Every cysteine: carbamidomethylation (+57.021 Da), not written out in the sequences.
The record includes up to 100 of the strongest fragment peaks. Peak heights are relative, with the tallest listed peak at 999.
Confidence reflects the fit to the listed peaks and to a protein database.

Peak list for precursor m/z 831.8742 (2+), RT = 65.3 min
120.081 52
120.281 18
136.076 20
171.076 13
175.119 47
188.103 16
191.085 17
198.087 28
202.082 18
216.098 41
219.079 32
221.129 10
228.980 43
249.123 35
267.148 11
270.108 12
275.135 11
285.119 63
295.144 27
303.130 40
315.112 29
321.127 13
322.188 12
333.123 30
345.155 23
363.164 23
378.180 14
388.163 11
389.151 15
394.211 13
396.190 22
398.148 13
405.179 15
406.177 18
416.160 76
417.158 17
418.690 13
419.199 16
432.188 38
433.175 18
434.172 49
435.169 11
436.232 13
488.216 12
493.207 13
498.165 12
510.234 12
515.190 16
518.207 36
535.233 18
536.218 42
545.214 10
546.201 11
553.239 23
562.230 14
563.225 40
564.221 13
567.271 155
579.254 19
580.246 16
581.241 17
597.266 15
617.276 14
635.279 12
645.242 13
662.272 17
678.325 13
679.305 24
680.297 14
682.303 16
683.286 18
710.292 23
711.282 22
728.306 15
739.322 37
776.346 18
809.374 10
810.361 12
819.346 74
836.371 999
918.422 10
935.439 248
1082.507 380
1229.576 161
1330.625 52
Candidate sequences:
  MSNTFFVPGDMNFR 99%
Calculated mass: 1661.7330 Da
Error: +0.5 ppm
Backbone bonds with an ion: 12 of 13
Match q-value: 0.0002
Observed mass: 1661.734 Da
What each peak is:
ion	m/z
y1	175.119
y2	322.188
y3	436.232
y4	567.271
y5	682.303
y6	739.322
y7	836.371
y7++	418.690
y8	935.439
y9	1082.507
y10	1229.576
y11	1330.625
b2	219.079
b3	333.123
b4	434.172
b5	581.241
b6	728.306
y3-NH3	419.199
y7-NH3	819.346
y8-NH3	918.422
b3-H2O	315.112
b4-H2O	416.160
b5-H2O	563.225
b6-H2O	710.292
b6-NH3	711.282
b7-H2O	809.374
a2	191.085
a4	406.177
int. NT-CO	188.103
int. NT-H2O	198.087
int. SN	202.082
int. NT	216.098
int. TF-CO	221.129
int. TF	249.123
int. FF-CO	267.148
int. PGD	270.108
int. SNT-H2O	285.119
int. FF	295.144
int. SNT	303.130
int. NTF-H2O	345.155
int. NTF	363.164
int. TFF-H2O	378.180
int. FFV	394.211
int. TFF	396.190
int. NTFF	510.234
int. PGDMN	515.190
imm. F	120.081

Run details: Conditions of this sample: organism: Metallosphaera javensis and Candidatus Micrarchaeota ARM-1; material: whole cells; treatment: co-culture with symbiont ARM-1. Digested with trypsin. Instrument: Orbitrap Exploris 480, HCD.